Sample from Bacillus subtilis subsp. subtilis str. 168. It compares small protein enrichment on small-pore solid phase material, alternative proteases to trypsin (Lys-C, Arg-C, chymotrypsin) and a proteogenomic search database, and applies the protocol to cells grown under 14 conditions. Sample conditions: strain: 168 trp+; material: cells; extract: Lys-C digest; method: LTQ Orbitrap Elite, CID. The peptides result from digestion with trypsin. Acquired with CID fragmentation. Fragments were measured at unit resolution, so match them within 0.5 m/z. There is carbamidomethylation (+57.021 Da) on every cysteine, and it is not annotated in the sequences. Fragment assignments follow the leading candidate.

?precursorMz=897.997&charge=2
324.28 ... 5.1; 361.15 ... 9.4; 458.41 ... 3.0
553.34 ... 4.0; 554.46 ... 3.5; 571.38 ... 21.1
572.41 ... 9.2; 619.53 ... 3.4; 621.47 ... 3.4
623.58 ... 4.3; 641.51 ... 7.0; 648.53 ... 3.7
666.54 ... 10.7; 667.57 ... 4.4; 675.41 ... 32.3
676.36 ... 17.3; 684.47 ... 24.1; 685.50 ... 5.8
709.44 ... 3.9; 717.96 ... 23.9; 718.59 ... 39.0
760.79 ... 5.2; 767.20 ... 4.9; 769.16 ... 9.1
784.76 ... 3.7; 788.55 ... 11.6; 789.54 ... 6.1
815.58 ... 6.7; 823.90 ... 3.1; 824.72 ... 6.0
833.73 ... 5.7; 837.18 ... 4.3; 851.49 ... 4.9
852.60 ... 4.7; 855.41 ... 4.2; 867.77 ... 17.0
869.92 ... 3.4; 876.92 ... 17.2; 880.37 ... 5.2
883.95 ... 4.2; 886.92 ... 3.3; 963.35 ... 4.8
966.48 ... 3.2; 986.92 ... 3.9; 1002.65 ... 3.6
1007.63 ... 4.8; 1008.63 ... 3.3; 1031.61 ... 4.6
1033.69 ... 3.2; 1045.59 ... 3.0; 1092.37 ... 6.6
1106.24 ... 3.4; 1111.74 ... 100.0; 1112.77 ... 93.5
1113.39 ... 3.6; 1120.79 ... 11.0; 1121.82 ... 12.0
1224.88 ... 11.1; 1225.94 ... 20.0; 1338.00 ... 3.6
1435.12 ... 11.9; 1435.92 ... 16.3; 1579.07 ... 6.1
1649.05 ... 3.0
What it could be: none found
Neutral mass: 1793.979 Da